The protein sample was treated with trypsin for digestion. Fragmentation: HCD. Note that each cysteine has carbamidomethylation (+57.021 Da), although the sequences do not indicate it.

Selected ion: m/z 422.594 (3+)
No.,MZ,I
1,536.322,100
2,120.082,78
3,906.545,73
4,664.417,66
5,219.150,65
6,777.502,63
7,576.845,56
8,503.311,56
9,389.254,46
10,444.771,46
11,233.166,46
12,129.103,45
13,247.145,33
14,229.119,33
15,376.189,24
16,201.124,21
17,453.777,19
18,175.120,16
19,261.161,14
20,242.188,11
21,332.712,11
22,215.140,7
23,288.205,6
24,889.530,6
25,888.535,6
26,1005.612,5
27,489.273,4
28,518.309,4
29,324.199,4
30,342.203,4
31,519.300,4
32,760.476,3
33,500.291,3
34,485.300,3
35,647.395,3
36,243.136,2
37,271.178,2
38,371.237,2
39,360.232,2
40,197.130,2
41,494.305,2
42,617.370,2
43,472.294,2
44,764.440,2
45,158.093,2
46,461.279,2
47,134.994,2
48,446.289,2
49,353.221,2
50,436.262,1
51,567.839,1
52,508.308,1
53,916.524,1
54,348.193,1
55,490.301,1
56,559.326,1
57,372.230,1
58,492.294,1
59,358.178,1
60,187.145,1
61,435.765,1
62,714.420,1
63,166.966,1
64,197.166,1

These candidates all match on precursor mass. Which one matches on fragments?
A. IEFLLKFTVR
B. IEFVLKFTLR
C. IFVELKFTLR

C; IFVELKFTLR. How many b and y ions does each candidate match? 3 for A, 10 for B and 15 for C.

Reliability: 99%
Annotated peaks:
* 536.322 = y4
* 120.082 = F immonium
* 906.545 = y7
* 664.417 = y5
* 219.150 = int(FV-CO)
* 777.502 = y6
* 576.845 = y9^2+
* 503.311 = y8^2+
* 389.254 = y3
* 444.771 = y7-H2O^2+
* 233.166 = a2
* 247.145 = int(FV)
* 229.119 = int(VE)
* 376.189 = int(FVE)
* 201.124 = int(VE-CO)
* 453.777 = y7^2+
* 175.120 = y1
* 261.161 = b2
* 242.188 = int(LK)
* 332.712 = y5^2+
* 215.140 = int(TL)
* 288.205 = y2
* 888.535 = y7-H2O
* 1005.612 = y8
* 489.273 = b4
* 518.309 = y4-H2O
* 324.199 = y5-NH3^2+
* 342.203 = int(VEL)
* 519.300 = y4-NH3
* 760.476 = y6-NH3
* 647.395 = y5-NH3
* 243.136 = int(EL)
* 271.178 = y2-NH3
* 360.232 = b3
* 197.130 = int(TL-H2O)
* 494.305 = y8-H2O^2+
* 158.093 = y1-NH3
* 461.279 = a4
* 567.839 = y9-H2O^2+
* 372.230 = y3-NH3
* 358.178 = int(FVE-H2O)
* 187.145 = int(TL-CO)